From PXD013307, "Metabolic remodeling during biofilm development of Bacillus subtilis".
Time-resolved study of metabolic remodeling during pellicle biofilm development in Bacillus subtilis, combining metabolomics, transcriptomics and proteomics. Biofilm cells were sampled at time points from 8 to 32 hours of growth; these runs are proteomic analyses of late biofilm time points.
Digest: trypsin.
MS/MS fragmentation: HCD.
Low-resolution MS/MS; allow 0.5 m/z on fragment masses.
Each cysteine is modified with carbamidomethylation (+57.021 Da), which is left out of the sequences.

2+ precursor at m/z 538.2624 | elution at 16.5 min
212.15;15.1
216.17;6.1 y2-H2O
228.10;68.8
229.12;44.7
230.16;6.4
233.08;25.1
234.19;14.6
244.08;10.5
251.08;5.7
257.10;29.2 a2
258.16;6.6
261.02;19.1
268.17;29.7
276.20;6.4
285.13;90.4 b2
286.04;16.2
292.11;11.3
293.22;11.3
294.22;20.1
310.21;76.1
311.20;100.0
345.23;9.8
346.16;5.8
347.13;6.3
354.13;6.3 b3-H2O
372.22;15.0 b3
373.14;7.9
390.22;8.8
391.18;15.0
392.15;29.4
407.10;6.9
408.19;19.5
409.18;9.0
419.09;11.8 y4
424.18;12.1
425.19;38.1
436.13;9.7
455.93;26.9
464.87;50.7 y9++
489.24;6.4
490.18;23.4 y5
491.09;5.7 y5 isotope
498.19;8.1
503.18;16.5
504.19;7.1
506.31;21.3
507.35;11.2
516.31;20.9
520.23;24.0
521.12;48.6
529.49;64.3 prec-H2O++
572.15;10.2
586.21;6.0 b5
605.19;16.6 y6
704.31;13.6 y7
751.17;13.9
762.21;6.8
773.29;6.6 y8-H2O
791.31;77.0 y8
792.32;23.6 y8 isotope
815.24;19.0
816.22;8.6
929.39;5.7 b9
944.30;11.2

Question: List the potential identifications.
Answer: FHSVDAGQSK
Estimated confidence: 99%

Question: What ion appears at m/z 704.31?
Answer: m/z 704.31 = y7; the last 7 residues (VDAGQSK), charge 1+.

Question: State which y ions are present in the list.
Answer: y4, y5, y6, y7, y8 and y9.

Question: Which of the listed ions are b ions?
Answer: b2, b3, b5 and b9.

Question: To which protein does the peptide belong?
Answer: Thymidylate kinase (tmk, P37537), residues 183 to 192.